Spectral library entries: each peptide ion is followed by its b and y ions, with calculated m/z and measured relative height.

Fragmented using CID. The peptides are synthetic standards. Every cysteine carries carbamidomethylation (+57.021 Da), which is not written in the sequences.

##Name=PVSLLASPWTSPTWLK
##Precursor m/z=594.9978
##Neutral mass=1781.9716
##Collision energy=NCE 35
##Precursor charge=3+
M/Z,height,annotation
197.128,5,b_2
260.197,12,y_2
274.166,1,y_4 2+
284.160,6,b_3
322.692,12,y_5 2+
366.208,16,y_6 2+
397.245,7,b_4
416.732,13,y_7 2+
446.276,5,y_3
510.329,27,b_5
547.324,9,y_4
558.298,57,y_9 2+
581.366,38,b_6
601.814,3,y_10 2+
637.332,4,y_11 2+
644.377,100,y_5
668.398,22,b_7
731.409,76,y_6
750.417,2,y_13 2+
765.451,7,b_8
793.932,7,y_14 2+
832.456,48,y_7
843.467,3,y_15 2+
951.530,7,b_9
1018.536,19,y_8
1052.578,3,b_10
1115.588,3,y_9
1139.609,1,b_11
1202.620,1,y_10
1273.658,1,y_11
1523.789,1,b_14
$$$$

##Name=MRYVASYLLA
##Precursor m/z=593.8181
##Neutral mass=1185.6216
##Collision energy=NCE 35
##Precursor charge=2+
M/Z,height,annotation
203.139,4,y_2
288.149,1,b_2
311.163,1,b_5 2+
316.223,2,y_3
436.210,1,b_7 2+
451.212,1,b_3
479.286,4,y_4
492.752,24,b_8 2+
528.298,2,y_9 2+
549.294,100,b_9 2+
566.318,5,y_5
621.318,2,b_5
637.356,1,y_6
708.350,2,b_6
871.413,4,b_7
899.487,1,y_8
984.497,21,b_8
1055.588,1,y_9
1097.581,1,b_9
$$$$

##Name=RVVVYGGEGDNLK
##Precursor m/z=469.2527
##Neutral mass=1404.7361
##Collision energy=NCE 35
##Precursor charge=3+
M/Z,height,annotation
147.113,2,y_1
245.137,1,y_4 2+
256.177,1,b_2
260.197,2,y_2
273.648,1,y_5 2+
309.192,11,b_5 2+
337.703,23,b_6 2+
338.169,15,y_6 2+
355.245,7,b_3
366.680,56,y_7 2+
374.240,3,y_3
395.190,48,y_8 2+
430.735,70,b_8 2+
454.314,55,b_4
459.246,20,b_9 2+
476.722,19,y_9 2+
489.267,10,y_4
516.759,2,b_10 2+
526.256,2,y_10 2+
546.288,100,y_5
573.781,8,b_11 2+
617.377,47,b_5
625.325,1,y_12 2+
630.323,16,b_12 2+
674.398,25,b_6
675.331,26,y_6
731.420,13,b_7
732.352,19,y_7
789.374,19,y_8
860.462,1,b_8
952.437,2,y_9
1032.511,1,b_10
$$$$

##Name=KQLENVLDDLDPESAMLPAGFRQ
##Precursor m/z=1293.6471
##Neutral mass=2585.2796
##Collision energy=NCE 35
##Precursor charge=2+
M/Z,height,annotation
450.246,1,y_3
499.287,3,b_4
507.267,4,y_4
578.305,2,y_5
613.330,2,b_5
642.328,2,b_11 2+
652.327,1,y_12 2+
675.357,55,y_6
712.399,8,b_6
755.375,1,b_13 2+
766.382,1,y_14 2+
788.441,14,y_7
823.896,2,y_15 2+
825.483,7,b_7
834.410,1,b_15 2+
881.409,1,y_16 2+
919.482,9,y_8
940.510,25,b_8
956.472,1,b_17 2+
987.485,1,y_18 2+
990.519,6,y_9
1040.517,2,b_19 2+
1044.507,1,y_19 2+
1055.537,24,b_9
1077.551,16,y_10
1142.562,2,b_21 2+
1165.570,3,y_21 2+
1168.621,12,b_10
1206.594,4,y_11
1229.600,5,y_22 2+
1283.648,40,b_11
1303.646,100,y_12
$$$$

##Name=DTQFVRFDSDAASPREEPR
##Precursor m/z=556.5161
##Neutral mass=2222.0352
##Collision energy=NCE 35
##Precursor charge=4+
M/Z,height,annotation
175.119,7,y_1
201.111,1,y_3 2+
217.082,21,b_2
229.458,1,y_5 3+
272.172,44,y_2
290.819,1,y_7 3+
314.498,1,y_8 3+
338.177,3,y_9 3+
343.683,1,y_5 2+
345.140,14,b_3
374.193,12,b_6 2+
376.520,2,y_10 3+
392.209,6,y_6 2+
401.214,2,y_3
405.530,6,y_11 3+
435.725,11,y_7 2+
447.727,3,b_7 2+
471.244,41,y_8 2+
492.209,22,b_4
492.895,15,y_13 3+
505.241,19,b_8 2+
506.762,73,y_9 2+
530.257,22,y_4
544.929,100,y_14 3+
564.276,33,y_10 2+
565.269,8,b_15 3+
591.277,18,b_5
606.270,10,b_10 2+
607.792,60,y_11 2+
608.283,58,b_16 3+
641.789,16,b_11 2+
651.298,9,b_17 3+
665.305,31,y_12 2+
677.307,9,b_12 2+
683.648,4,b_18 3+
720.823,6,b_13 2+
738.839,56,y_13 2+
747.378,7,b_6
783.411,1,y_6
866.424,1,y_15 2+
870.443,2,y_7
894.447,1,b_7
976.443,1,b_17 2+
1009.474,2,b_8
1096.506,1,b_9
1211.533,1,b_10
$$$$

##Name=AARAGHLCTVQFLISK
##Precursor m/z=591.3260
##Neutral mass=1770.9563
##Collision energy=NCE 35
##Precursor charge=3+
M/Z,height,annotation
174.118,1,y_3 2+
214.124,1,b_5 2+
234.145,19,y_2
282.654,13,b_6 2+
299.183,3,b_3
304.194,3,y_5 2+
339.196,30,b_7 2+
347.229,17,y_3
368.224,5,y_6 2+
370.220,2,b_4
417.758,5,y_7 2+
419.211,38,b_8 2+
427.241,6,b_5
460.313,33,y_4
468.282,2,y_8 2+
469.735,21,b_9 2+
519.269,17,b_10 2+
548.297,20,y_9 2+
564.300,100,b_6
583.298,39,b_11 2+
604.839,9,y_10 2+
607.381,15,y_5
656.833,71,b_12 2+
673.368,8,y_11 2+
677.384,21,b_7
713.375,89,b_13 2+
735.440,35,y_6
737.398,4,y_13 2+
769.917,26,b_14 2+
813.433,28,b_15 2+
815.448,9,y_14 2+
834.508,19,y_7
837.415,5,b_8
935.556,52,y_8
938.463,6,b_9
1037.531,4,b_10
1095.587,21,y_9
1165.589,1,b_11
1208.671,2,y_10
$$$$

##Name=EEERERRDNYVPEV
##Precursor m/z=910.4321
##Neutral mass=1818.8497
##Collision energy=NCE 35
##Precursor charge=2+
M/Z,height,annotation
344.182,35,y_3
443.250,1,y_4
493.244,8,b_7 2+
496.246,4,y_8 2+
544.236,13,b_4
550.758,6,b_8 2+
574.296,3,y_9 2+
606.313,4,y_5
607.779,5,b_9 2+
673.279,18,b_5
689.311,9,b_10 2+
716.868,53,y_11 2+
720.356,7,y_6
738.845,19,b_11 2+
781.390,53,y_12 2+
787.371,13,b_12 2+
829.380,15,b_6
835.383,10,y_7
845.911,77,y_13 2+
851.893,100,b_13 2+
985.481,14,b_7
991.484,6,y_8
1100.508,23,b_8
1147.585,25,y_9
1214.551,1,b_9
1276.628,2,y_10
$$$$

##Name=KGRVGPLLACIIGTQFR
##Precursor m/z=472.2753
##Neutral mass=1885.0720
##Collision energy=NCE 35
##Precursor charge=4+
M/Z,height,annotation
166.776,1,b_5 3+
175.119,5,y_1
186.124,1,b_2
199.127,1,b_6 3+
221.150,1,b_4 2+
274.517,1,b_8 3+
276.150,1,y_4 2+
298.187,2,b_6 2+
298.196,2,b_9 3+
304.661,4,y_5 2+
322.187,5,y_2
342.225,3,b_3
351.539,8,b_10 3+
361.203,9,y_6 2+
389.234,22,b_11 3+
411.271,3,b_8 2+
417.745,25,y_7 2+
426.929,100,b_12 3+
441.293,2,b_4
445.936,14,b_13 3+
446.790,9,b_9 2+
450.246,6,y_3
479.618,6,b_14 3+
497.761,1,y_8 2+
498.315,1,b_5
522.305,10,b_15 3+
526.805,47,b_10 2+
533.279,2,y_9 2+
551.294,6,y_4
567.659,1,y_15 3+
571.327,3,b_16 3+
583.347,99,b_11 2+
595.367,3,b_6
608.315,50,y_5
639.889,21,b_12 2+
646.363,1,y_11 2+
668.400,4,b_13 2+
708.452,1,b_7
721.399,6,y_6
723.400,1,y_13 2+
772.935,1,y_14 2+
782.953,1,b_15 2+
821.536,1,b_8
834.483,1,y_7
856.487,1,b_16 2+
892.573,1,b_9
994.514,1,y_8
1052.603,1,b_10
$$$$

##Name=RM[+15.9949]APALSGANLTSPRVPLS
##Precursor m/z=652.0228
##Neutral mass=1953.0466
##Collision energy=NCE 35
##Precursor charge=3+
M/Z,height,annotation
219.134,1,y_2
236.620,1,b_4 2+
272.139,1,b_5 2+
286.182,1,y_5 2+
304.144,1,b_2
316.187,13,y_3
328.681,1,b_6 2+
334.708,1,y_6 2+
372.197,1,b_7 2+
375.181,1,b_3
378.224,1,y_7 2+
400.708,1,b_8 2+
415.255,2,y_4
428.748,5,y_8 2+
436.226,5,b_9 2+
472.234,1,b_4
485.290,2,y_9 2+
542.311,6,y_10 2+
543.271,4,b_5
549.790,2,b_11 2+
571.356,3,y_5
577.830,2,y_11 2+
600.314,24,b_12 2+
606.341,3,y_12 2+
643.830,1,b_13 2+
649.857,1,y_13 2+
656.355,3,b_6
668.409,42,y_6
692.356,1,b_14 2+
706.399,1,y_14 2+
741.917,1,y_15 2+
743.387,3,b_7
755.441,25,y_7
770.407,11,b_15 2+
790.444,2,y_16 2+
800.408,2,b_8
819.941,100,b_16 2+
825.962,1,y_17 2+
856.489,36,y_8
868.467,1,b_17 2+
871.445,4,b_9
899.480,1,y_18 2+
925.009,15,b_18 2+
969.573,2,y_9
985.488,3,b_10
1083.616,2,y_10
1098.572,2,b_11
1154.653,1,y_11
1199.620,1,b_12
1211.674,1,y_12
1286.652,1,b_13
1298.706,1,y_13
$$$$

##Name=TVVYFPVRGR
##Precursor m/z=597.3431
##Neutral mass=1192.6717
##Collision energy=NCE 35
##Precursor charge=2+
M/Z,height,annotation
175.119,4,y_1
201.123,39,b_2
232.140,11,y_2
292.685,19,y_5 2+
300.192,33,b_3
366.219,32,y_6 2+
388.242,4,y_3
447.751,50,y_7 2+
463.255,10,b_4
487.310,5,y_4
497.285,100,y_8 2+
510.287,1,b_9 2+
546.819,24,y_9 2+
584.363,86,y_5
610.324,2,b_5
707.376,2,b_6
731.431,48,y_6
806.445,1,b_7
894.494,44,y_7
962.546,11,b_8
993.563,23,y_8
1019.567,11,b_9
$$$$

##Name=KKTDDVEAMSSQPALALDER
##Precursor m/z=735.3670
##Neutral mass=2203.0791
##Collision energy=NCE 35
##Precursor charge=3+
M/Z,height,annotation
210.098,1,y_3 2+
237.140,1,b_4 2+
257.197,1,b_2
266.640,1,y_4 2+
294.653,1,b_5 2+
302.158,1,y_5 2+
304.162,15,y_2
344.187,1,b_6 2+
358.701,4,y_6 2+
394.219,1,y_7 2+
419.188,4,y_3
442.745,19,y_8 2+
444.227,3,b_8 2+
473.272,3,b_4
506.775,2,y_9 2+
509.747,5,b_9 2+
532.273,8,y_4
550.291,4,y_10 2+
553.263,8,b_10 2+
588.299,8,b_5
593.807,2,y_11 2+
596.779,6,b_11 2+
603.310,17,y_5
659.327,6,y_12 2+
660.809,53,b_12 2+
687.367,8,b_6
709.335,9,b_13 2+
716.394,17,y_6
744.854,3,b_14 2+
759.367,3,y_14 2+
787.431,9,y_7
801.396,17,b_15 2+
808.901,1,y_15 2+
816.410,6,b_7
836.914,19,b_16 2+
866.415,2,y_16 2+
884.484,100,y_8
887.447,6,b_8
893.456,12,b_17 2+
950.970,34,b_18 2+
974.452,4,y_18 2+
1012.542,5,y_9
1015.491,4,b_19 2+
1018.487,5,b_9
1038.499,12,y_19 2+
1099.574,3,y_10
1105.519,4,b_10
1186.606,4,y_11
1192.551,2,b_11
1317.647,1,y_12
1320.610,10,b_12
1388.684,1,y_13
1517.726,1,y_14
1672.821,1,b_16
$$$$

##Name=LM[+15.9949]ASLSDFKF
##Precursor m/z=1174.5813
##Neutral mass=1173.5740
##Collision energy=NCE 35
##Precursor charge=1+
M/Z,height,annotation
332.164,3,b_3
419.196,9,b_4
441.250,23,y_3
532.280,48,b_5
556.277,26,y_4
619.312,9,b_6
643.309,52,y_5
734.339,100,b_7
756.393,34,y_6
843.425,41,y_7
881.407,68,b_8
914.462,83,y_8
1009.502,97,b_9
1061.497,4,y_9
$$$$

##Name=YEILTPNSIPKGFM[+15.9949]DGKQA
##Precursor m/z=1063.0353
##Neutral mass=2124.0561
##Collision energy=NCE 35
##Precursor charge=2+
M/Z,height,annotation
346.208,1,y_3
403.230,7,y_4
406.197,7,b_3
499.242,1,y_9 2+
518.257,1,y_5
519.281,3,b_4
547.769,1,y_10 2+
604.311,1,y_11 2+
620.329,7,b_5
647.827,1,y_12 2+
657.359,1,b_12 2+
665.292,3,y_6
717.382,1,b_6
753.375,15,y_14 2+
803.898,15,y_15 2+
804.411,15,b_14 2+
812.361,2,y_7
831.425,1,b_7
860.440,13,y_16 2+
861.924,3,b_15 2+
869.382,7,y_8
890.435,1,b_16 2+
916.982,22,y_17 2+
918.457,8,b_8
954.482,4,b_17 2+
981.504,2,y_18 2+
997.477,5,y_9
1018.512,30,b_18 2+
1031.541,100,b_9
1094.530,52,y_10
1128.594,1,b_10
1207.614,4,y_11
1256.688,2,b_11
1294.646,8,y_12
1313.710,1,b_12
1408.689,2,y_13
1460.778,3,b_13
1505.742,51,y_14
1606.789,8,y_15
1607.814,11,b_14
1719.873,1,y_16
1722.841,9,b_15
1779.862,1,b_16
1832.958,1,y_17
1907.957,1,b_17
$$$$

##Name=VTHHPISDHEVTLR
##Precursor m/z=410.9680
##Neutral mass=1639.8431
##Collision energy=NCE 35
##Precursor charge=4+
M/Z,height,annotation
159.085,1,b_4 3+
175.119,4,y_1
191.436,1,b_5 3+
195.129,2,y_3 2+
201.123,5,b_2
229.131,1,b_6 3+
238.124,1,b_4 2+
244.663,1,y_4 2+
252.145,1,y_6 3+
258.142,2,b_7 3+
286.651,1,b_5 2+
288.203,3,y_2
290.487,1,y_7 3+
296.484,1,b_8 3+
309.184,1,y_5 2+
319.498,1,y_8 3+
338.182,2,b_3
342.170,6,b_9 3+
343.193,3,b_6 2+
377.714,7,y_6 2+
385.184,20,b_10 3+
386.709,7,b_7 2+
389.544,76,y_10 3+
418.207,4,b_11 3+
435.227,10,y_7 2+
435.230,10,y_11 3+
444.222,3,b_8 2+
451.890,1,b_12 3+
475.241,22,b_4
478.743,9,y_8 2+
480.916,100,y_12 3+
488.319,14,y_4
489.584,4,b_13 3+
512.752,11,b_9 2+
514.599,70,y_13 3+
535.285,3,y_9 2+
572.294,1,b_5
577.273,7,b_10 2+
583.812,16,y_10 2+
617.362,5,y_5
626.807,1,b_11 2+
652.341,8,y_11 2+
677.331,1,b_12 2+
685.378,1,b_6
754.421,1,y_6
771.395,1,y_13 2+
772.410,1,b_7
869.448,1,y_7
887.437,1,b_8
956.480,1,y_8
1069.564,1,y_9
1166.616,1,y_10
$$$$